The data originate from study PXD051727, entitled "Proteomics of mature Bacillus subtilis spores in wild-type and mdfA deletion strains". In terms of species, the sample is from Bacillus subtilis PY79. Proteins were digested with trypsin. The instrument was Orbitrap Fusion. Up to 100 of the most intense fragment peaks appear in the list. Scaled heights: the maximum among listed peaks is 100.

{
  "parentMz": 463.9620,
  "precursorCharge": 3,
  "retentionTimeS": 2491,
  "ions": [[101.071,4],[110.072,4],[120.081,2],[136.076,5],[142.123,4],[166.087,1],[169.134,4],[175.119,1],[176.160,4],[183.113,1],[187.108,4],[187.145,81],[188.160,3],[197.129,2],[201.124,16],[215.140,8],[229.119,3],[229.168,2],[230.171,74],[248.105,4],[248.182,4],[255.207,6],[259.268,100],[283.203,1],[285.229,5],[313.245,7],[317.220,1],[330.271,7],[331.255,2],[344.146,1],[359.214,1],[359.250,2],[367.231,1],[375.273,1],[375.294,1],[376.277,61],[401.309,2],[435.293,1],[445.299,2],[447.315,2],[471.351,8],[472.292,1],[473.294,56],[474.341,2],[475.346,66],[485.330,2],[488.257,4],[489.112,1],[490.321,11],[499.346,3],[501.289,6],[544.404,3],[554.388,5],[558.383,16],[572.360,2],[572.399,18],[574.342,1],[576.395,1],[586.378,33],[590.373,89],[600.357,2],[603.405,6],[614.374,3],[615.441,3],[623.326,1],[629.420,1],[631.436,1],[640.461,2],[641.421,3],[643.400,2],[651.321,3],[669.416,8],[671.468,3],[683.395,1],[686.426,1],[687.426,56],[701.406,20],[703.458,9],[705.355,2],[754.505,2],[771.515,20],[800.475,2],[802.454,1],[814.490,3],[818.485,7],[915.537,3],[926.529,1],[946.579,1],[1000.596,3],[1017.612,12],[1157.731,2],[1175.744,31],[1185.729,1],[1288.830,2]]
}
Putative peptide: TLK[+229.1629]DIDVK[+229.1629] 99%
Formula: C57[13C]8H114N12[15N]2O18
Theoretical neutral mass: 1388.8645 Da
Backbone bonds with an ion: 7 of 7
Protein's organism: Bacillus subtilis
Measured neutral mass: 1388.864 Da
Peak labels: 376.277 y1; 475.346 y2; 590.373 y3; 703.458 y4; 818.485 y5; 1175.744 y6; 1288.830 y7; 215.140 b2; 572.399 b3; 687.426 b4; 915.537 b6; 359.250 y1-NH3; 572.360 y3-H2O; 686.426 y4-NH3; 800.475 y5-H2O; 1157.731 y6-H2O; 197.129 b2-H2O; 554.388 b3-H2O; 669.416 b4-H2O; 187.145 a2; 544.404 a3; 201.124 int. DI-CO; 229.119 int. DI; 344.146 int. DID; 445.299 int. K[+229.1629]D-CO; 471.351 int. LK[+229.1629]; 473.294 int. K[+229.1629]D; 586.378 int. LK[+229.1629]D; 701.406 int. K[+229.1629]DID; 230.171 tag ion